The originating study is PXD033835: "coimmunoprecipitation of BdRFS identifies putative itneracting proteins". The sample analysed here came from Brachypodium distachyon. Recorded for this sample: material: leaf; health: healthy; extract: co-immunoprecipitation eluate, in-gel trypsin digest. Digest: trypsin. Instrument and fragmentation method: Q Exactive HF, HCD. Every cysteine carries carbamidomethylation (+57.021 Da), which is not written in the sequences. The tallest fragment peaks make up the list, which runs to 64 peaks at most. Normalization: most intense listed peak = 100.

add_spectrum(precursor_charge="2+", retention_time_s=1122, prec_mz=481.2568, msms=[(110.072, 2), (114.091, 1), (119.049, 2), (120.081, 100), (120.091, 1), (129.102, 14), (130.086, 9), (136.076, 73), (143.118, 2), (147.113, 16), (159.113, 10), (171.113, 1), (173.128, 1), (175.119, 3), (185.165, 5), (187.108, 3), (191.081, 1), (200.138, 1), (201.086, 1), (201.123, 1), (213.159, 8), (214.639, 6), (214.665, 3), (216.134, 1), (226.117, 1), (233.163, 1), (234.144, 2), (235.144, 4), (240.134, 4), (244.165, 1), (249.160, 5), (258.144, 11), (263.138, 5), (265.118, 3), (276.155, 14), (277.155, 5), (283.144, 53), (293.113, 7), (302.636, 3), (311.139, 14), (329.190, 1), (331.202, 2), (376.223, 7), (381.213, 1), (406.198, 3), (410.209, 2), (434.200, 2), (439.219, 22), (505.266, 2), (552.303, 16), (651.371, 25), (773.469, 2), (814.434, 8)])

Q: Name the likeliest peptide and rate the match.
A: FYVLYEK
Reliability: very strong
Alternative assignments: n/a

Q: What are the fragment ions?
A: immonium F (120.081), y1-18 (129.102), y1-17 (130.086), immonium Y (136.076), y1 (147.113), internal VL-28 (185.165), internal VL (213.159), internal YV-28 (235.144), internal LY-28 (249.160), y2-18 (258.144), internal YV (263.138), internal YE-28 (265.118), y2 (276.155), internal LY (277.155), a2 (283.144), internal YE (293.113), b2 (311.139), internal YVL (376.223), internal LYE (406.198), b3 (410.209), y3 (439.219), internal VLYE (505.266), y4 (552.303), y5 (651.371), y6 (814.434)

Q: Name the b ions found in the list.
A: b2 and b3.

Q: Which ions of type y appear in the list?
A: y1, y2, y3, y4, y5 and y6.